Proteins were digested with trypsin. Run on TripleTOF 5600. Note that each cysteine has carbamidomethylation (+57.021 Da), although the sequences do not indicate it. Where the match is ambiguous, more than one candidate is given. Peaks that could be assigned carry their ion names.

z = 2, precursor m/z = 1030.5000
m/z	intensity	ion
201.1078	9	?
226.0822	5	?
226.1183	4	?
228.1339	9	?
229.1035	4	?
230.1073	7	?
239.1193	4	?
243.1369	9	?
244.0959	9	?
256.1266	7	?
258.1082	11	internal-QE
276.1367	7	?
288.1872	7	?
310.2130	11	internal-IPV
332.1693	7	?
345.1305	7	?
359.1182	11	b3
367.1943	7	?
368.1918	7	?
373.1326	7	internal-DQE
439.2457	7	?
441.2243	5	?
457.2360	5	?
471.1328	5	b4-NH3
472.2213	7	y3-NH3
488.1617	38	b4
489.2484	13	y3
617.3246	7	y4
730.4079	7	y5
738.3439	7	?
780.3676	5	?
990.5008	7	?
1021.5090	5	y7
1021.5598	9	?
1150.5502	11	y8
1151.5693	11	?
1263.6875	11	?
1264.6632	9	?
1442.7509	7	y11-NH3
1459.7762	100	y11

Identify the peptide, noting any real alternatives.
- DDQEIPVIEYQLQQWR (probable, 90%)